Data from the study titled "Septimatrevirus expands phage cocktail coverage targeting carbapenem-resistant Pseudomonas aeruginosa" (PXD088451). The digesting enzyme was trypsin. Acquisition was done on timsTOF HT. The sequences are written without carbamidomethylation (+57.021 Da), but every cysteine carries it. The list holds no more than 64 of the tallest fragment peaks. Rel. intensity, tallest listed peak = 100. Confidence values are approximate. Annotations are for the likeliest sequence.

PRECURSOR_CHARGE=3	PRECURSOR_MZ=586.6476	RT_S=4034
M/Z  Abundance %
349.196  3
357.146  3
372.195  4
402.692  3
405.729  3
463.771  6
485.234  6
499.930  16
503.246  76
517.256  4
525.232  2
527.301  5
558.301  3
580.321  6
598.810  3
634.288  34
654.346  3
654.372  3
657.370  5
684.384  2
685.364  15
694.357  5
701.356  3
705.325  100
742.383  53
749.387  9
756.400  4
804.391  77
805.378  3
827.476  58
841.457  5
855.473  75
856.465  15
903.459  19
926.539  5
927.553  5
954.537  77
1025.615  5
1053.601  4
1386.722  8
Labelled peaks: y5 (503.246), y6 (634.288), y7 (705.325), y8 (804.391), y8 2+ (402.692), y9 (903.459), y14 (1386.722), b4 (372.195), b7 (685.364), b8 (742.383), b9 (855.473), b10 (954.537), b11 (1053.601), b11 2+ (527.301), y5-H2O (485.234), a7 (657.370), a9 (827.476), a10 (926.539), a11 (1025.615)
Top hit: SGARDVVGLVVAMPDGSK 90%
Modifications: none
Elemental formula: C74H128N22O25S
Calculated monoisotopic mass: 1756.9142 Da
Explained intensity: 85%
Bond coverage: 8 of 17
Precursor neutral mass: 1756.921 Da
Order not shown by the fragments: S1-R4, D5-V7, P14-K18